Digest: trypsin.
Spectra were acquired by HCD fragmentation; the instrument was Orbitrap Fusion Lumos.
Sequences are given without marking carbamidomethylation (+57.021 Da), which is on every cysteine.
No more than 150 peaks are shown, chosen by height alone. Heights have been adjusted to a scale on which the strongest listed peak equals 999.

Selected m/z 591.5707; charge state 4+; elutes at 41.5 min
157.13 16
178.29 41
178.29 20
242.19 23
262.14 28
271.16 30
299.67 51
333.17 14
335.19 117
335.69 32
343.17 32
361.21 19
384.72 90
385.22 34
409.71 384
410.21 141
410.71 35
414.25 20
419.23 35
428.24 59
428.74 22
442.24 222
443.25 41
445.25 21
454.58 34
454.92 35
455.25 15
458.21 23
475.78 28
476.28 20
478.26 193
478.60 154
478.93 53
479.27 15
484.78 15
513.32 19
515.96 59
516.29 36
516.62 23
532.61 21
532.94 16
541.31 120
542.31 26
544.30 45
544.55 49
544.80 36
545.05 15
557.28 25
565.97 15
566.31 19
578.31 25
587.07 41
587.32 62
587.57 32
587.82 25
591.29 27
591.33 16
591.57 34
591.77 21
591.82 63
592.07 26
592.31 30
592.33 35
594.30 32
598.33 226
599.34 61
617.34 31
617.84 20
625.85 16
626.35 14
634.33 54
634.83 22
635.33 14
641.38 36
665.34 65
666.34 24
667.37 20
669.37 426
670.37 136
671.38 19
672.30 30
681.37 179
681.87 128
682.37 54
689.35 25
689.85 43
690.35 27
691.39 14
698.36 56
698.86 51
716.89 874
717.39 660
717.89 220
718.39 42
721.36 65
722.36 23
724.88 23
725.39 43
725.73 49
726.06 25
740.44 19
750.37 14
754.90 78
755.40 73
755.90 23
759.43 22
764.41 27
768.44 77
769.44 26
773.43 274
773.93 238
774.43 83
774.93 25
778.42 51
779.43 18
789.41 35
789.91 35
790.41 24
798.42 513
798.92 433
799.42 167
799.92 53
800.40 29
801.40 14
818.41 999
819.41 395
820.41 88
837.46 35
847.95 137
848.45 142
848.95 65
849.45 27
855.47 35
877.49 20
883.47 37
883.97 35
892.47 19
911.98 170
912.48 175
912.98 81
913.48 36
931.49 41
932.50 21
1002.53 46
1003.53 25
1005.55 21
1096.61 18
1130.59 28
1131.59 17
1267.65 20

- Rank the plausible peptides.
  RGEVVGAVSIQHQALPSCLVDK (99%)

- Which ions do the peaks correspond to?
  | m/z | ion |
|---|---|
| 262.14 | y2+ |
| 271.16 | b5++ |
| 299.67 | b6++ |
| 335.19 | b7++ |
| 335.69 | b7++ isotope |
| 343.17 | b3+ |
| 361.21 | y3+ |
| 384.72 | b8++ |
| 385.22 | b8++ isotope |
| 409.71 | y7++ |
| 410.21 | y7++ isotope |
| 410.71 | y7++ 2nd isotope |
| 414.25 | a4+ |
| 419.23 | b9-H2O++ |
| 428.24 | b9++ |
| 428.74 | b9++ isotope |
| 442.24 | b4+ |
| 443.25 | b4+ isotope |
| 454.58 | b13+++ |
| 454.92 | b13+++ isotope |
| 455.25 | b13+++ 2nd isotope |
| 458.21 | int LPSC |
| 475.78 | b10-H2O++ |
| 476.28 | b10-H2O++ isotope |
| 478.26 | b14+++ |
| 478.60 | b14+++ isotope |
| 478.93 | b14+++ 2nd isotope |
| 479.27 | b14+++ 3rd isotope |
| 484.78 | b10++ |
| 513.32 | a5+ |
| 515.96 | b15+++ |
| 516.29 | b15+++ isotope |
| 516.62 | b15+++ 2nd isotope |
| 532.61 | y14+++ |
| 532.94 | y14+++ isotope |
| 541.31 | b5+ |
| 542.31 | b5+ isotope |
| 557.28 | int PSCLV |
| 587.07 | prec-H2O++++ |
| 587.32 | prec-NH3++++ |
| 587.57 | prec-NH3++++ isotope |
| 587.82 | prec-NH3++++ 2nd isotope |
| 591.57 | prec++++ |
| 591.82 | prec++++ isotope |
| 592.07 | prec++++ 2nd isotope |
| 592.33 | prec++++ 3rd isotope |
| 598.33 | b6+ |
| 599.34 | b6+ isotope |
| 617.34 | b12++ |
| 617.84 | b12++ isotope |
| 634.33 | y5+ |
| 635.33 | y5+ isotope |
| 641.38 | a7+ |
| 669.37 | b7+ |
| 670.37 | b7+ isotope |
| 671.38 | b7+ 2nd isotope |
| 672.30 | int PSCLVD |
| 681.37 | b13++ |
| 681.87 | b13++ isotope |
| 682.37 | b13++ 2nd isotope |
| 689.35 | y12-H2O++ |
| 689.85 | y12-NH3++ |
| 690.35 | y12-NH3++ isotope |
| 698.36 | y12++ |
| 698.86 | y12++ isotope |
| 716.89 | b14++ |
| 717.39 | b14++ isotope |
| 717.89 | b14++ 2nd isotope |
| 718.39 | b14++ 3rd isotope |
| 721.36 | y6+ |
| 722.36 | y6+ isotope |
| 740.44 | a8+ |
| 754.90 | y13++ |
| 755.40 | y13++ isotope |
| 755.90 | y13++ 2nd isotope |
| 768.44 | b8+ |
| 769.44 | b8+ isotope |
| 773.43 | b15++ |
| 773.93 | b15++ isotope |
| 774.43 | b15++ 2nd isotope |
| 774.93 | b15++ 3rd isotope |
| 789.41 | y14-H2O++ |
| 789.91 | y14-H2O++ isotope |
| 790.41 | y14-H2O++ 2nd isotope |
| 798.42 | y14++ |
| 798.92 | y14++ isotope |
| 799.42 | y14++ 2nd isotope |
| 799.92 | y14++ 3rd isotope |
| 800.40 | y7-H2O+ |
| 801.40 | y7-H2O+ isotope |
| 818.41 | y7+ |
| 819.41 | y7+ isotope |
| 820.41 | y7+ 2nd isotope |
| 837.46 | b9-H2O+ |
| 847.95 | y15++ |
| 848.45 | y15++ isotope |
| 848.95 | y15++ 2nd isotope |
| 849.45 | y15++ 3rd isotope |
| 855.47 | b9+ |
| 883.47 | y16++ |
| 883.97 | y16++ isotope |
| 911.98 | y17++ |
| 912.48 | y17++ isotope |
| 912.98 | y17++ 2nd isotope |
| 913.48 | y17++ 3rd isotope |
| 931.49 | y8+ |
| 932.50 | y8+ isotope |
| 1002.53 | y9+ |
| 1003.53 | y9+ isotope |
| 1096.61 | b11+ |
| 1130.59 | y10+ |
| 1131.59 | y10+ isotope |
| 1267.65 | y11+ |

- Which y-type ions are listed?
  y2, y3, y5, y6, y7, y8, y9, y10, y11, y12, y13, y14, y15, y16 and y17.

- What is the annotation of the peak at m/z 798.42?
  The ion at m/z 798.42 is y14++, corresponding to the last 14 residues (SIQHQALPSCLVDK), charge 2+.

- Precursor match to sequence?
  The theoretical value, m/z 591.5680, yields a relative error of +4.6 ppm.